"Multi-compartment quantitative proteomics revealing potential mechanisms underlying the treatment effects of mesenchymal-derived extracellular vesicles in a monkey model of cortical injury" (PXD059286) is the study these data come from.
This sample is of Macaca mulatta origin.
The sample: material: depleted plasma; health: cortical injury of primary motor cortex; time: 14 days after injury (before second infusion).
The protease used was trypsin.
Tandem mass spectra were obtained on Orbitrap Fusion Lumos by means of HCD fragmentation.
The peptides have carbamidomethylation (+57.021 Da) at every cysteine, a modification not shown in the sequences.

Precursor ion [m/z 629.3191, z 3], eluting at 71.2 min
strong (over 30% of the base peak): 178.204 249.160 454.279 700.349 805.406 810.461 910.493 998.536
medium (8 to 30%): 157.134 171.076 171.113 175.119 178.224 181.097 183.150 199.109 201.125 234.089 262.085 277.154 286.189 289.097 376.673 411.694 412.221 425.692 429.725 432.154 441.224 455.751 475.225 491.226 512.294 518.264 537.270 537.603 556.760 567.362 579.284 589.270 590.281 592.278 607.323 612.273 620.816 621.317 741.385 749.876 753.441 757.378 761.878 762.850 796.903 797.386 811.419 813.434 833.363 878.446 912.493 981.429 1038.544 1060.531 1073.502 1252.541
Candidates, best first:
#1 IYPTVNCQPLGMSHLR, fairly high, 90%
Modified residues: only the fixed ones
Calculated mass: 1884.9339 Da
Precursor error: +0.9 ppm
Share of listed intensity explained: 39%
Cleavages seen: 7 of 15
Protein: Kininogen 1 (KNG1, F6SG43)
Position in protein: 364-379
Taxon: Macaca mulatta
Residues the ladder does not order: I1-Y2, P3-C7, G11-M12, S13-L15
Fragment assignments:
  175.119 y1
  249.160 a2
  277.154 b2
  412.221 internal PTVN
  455.751 y8²⁺
  512.294 y4
  537.270 y14³⁺
  537.603 y14³⁺ iso1
  700.349 y6
  796.903 y14-NH3²⁺
  805.406 y14²⁺
  813.434 y7
  910.493 y8
  1038.544 y9
  1073.502 b9